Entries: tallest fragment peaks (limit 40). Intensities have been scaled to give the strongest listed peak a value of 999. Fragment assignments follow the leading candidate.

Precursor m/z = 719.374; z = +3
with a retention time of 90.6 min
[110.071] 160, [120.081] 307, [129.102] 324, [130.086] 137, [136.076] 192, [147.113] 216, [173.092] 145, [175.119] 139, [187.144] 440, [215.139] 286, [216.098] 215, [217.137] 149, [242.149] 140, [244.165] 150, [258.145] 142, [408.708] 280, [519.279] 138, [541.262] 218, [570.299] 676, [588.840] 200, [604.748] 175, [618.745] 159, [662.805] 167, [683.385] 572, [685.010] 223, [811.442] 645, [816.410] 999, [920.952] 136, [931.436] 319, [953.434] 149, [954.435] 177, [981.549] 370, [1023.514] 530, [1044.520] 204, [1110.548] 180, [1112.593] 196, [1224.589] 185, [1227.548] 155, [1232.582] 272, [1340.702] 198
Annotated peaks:
147.113,y1
519.279,y4
816.410,y7
408.708,y7(2+)
931.436,y8
1044.520,y9
1232.582,y11
570.299,b5
683.385,b6
811.442,b7
981.549,b9
1112.593,b10
1340.702,b12
129.102,y1-H2O
130.086,y1-NH3
258.145,y2-H2O
242.149,IQ internal
541.262,PAEKD internal
Possible peptides:
#1 NRDLAIQLGMLDPAEKDEK: 0.99
Modified residues: none
Intensity explained: 57%
Order not fixed by the main ion series: N1-A5, P13-E15, K16-E18

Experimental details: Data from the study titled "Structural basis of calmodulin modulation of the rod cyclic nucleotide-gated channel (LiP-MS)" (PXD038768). Sample source (organism): Bos taurus. Conditions of this sample: material: rod outer segment membranes. Cleavage enzyme: trypsin. Instrument and fragmentation method: Orbitrap Exploris 480, HCD.